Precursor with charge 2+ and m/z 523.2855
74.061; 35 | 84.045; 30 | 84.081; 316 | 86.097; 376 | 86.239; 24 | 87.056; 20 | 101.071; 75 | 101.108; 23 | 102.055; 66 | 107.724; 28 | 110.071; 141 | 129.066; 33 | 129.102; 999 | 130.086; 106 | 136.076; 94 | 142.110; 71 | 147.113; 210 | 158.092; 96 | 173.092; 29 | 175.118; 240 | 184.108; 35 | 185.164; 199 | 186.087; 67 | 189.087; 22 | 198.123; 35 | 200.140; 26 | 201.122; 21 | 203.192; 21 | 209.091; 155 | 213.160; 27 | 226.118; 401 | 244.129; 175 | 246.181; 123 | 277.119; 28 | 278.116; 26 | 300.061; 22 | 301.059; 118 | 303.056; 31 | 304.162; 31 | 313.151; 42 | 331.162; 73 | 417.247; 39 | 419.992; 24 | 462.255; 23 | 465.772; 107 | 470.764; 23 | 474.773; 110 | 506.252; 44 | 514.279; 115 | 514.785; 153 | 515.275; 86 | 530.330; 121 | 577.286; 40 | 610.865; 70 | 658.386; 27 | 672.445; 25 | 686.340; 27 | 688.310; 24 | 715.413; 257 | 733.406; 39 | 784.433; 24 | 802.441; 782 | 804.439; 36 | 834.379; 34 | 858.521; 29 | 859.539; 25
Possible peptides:
1. DKSGQLIER (confident)
Chemical formula: C43H76N14O16
Theoretical neutral mass: 1044.5564 Da
Precursor error: +0.1 ppm
Explained intensity: 50%
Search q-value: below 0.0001
From protein: 1,4-alpha-glucan branching enzyme (100118463, A0A7M7H6I2)
Precursor neutral mass: 1044.556 Da
Residues whose order the peaks leave open: none
Peak identities: imm E-H2O at 84.045, imm K-NH3 at 84.081, imm L/I at 86.097, imm Q at 101.071, imm K at 101.108, imm E at 102.055, y1-NH3 at 158.092, y1 at 175.118, int GQ at 186.087, b2-H2O at 226.118, b2 at 244.129, y2 at 304.162, b3-H2O at 313.151, b3 at 331.162, y3 at 417.247, y8^2+ at 465.772, precursor-H2O^2+ at 514.279, y4 at 530.330, y5 at 658.386, y6 at 715.413, y7-H2O at 784.433, y7 at 802.441

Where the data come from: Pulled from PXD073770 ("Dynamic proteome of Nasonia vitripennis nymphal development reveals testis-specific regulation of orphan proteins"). The analysed material came from Nasonia vitripennis. The digestion used trypsin. Instrument | Q Exactive HF.